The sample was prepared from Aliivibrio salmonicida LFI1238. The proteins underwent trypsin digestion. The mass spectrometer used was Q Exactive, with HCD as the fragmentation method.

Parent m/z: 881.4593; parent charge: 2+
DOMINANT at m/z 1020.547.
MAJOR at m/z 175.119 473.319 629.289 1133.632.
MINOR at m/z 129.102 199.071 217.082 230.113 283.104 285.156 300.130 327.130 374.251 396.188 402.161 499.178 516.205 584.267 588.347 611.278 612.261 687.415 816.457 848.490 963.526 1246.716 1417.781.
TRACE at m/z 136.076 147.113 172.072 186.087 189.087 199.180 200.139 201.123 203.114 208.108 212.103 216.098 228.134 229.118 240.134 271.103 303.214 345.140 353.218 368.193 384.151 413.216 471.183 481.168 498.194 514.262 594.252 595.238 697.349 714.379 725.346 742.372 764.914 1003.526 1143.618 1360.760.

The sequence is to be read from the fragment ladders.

With a charge of 2+, the precursor at m/z 881.4593 amounts to 1760.904 Da as a neutral molecule.

y series, read from the C-terminus, starting from water plus a proton (19.018):
y1 175.119: +156.101 = R
y2 303.214: +128.095 = K
y3 374.251: +71.037 = A
y4 473.319: +99.068 = V
y5 588.347: +115.028 = D
y6 687.415: +99.068 = V
y7 816.457: +129.042 = E
y8 963.526: +147.069 = F
y9 1020.547: +57.021 = G
y10 1133.632: +113.085 = L/I
y11 1246.716: +113.084 = L/I
y12 1360.760: +114.044 = N
y13 1417.781: +57.021 = G
The whole peptide (MH+) lies 344.13 above the last y ion, matching an unread stretch

b ions: N-terminus first, starting mass one proton (1.007):
b2 217.082: +216.075 = maybe D + T, or E + S; order not shown
b3 345.140: +128.058 = Q
b4 402.161: +57.021 = G
b5 516.205: +114.044 = N
b6 629.289: +113.084 = L/I
b7 742.372: +113.083 = L/I

The steps fix {216.075}QGNLLGFEVDVAKR, where a mass stands for residues that they leave open. Read L as L or I.

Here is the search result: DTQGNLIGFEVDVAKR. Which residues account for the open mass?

216.075 = DT (calculated 216.075)
Total: 1760.906 Da calculated, 1760.904 Da from the precursor.

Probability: 99%
Interpreted peaks:
- 175.119: y1+
- 303.214: y2+
- 374.251: y3+
- 473.319: y4+
- 588.347: y5+
- 687.415: y6+
- 816.457: y7+
- 963.526: y8+
- 1020.547: y9+
- 1133.632: y10+
- 1246.716: y11+
- 1360.760: y12+
- 1417.781: y13+
- 217.082: b2+
- 345.140: b3+
- 402.161: b4+
- 516.205: b5+
- 629.289: b6+
- 742.372: b7+
- 1003.526: y9-NH3+
- 764.914: y14-NH3++
- 199.071: b2-H2O+
- 327.130: b3-H2O+
- 384.151: b4-H2O+
- 498.194: b5-H2O+
- 499.178: b5-NH3+
- 611.278: b6-H2O+
- 612.261: b6-NH3+
- 725.346: b7-NH3+
- 189.087: a2+
- 714.379: a7+
- 172.072: int GN
- 186.087: int QG
- 200.139: int AK
- 201.123: int EV-CO
- 212.103: int TQ-H2O
- 228.134: int NL
- 229.118: int EV
- 230.113: int TQ
- 285.156: int GNL
- 300.130: int QGN
- 413.216: int QGNL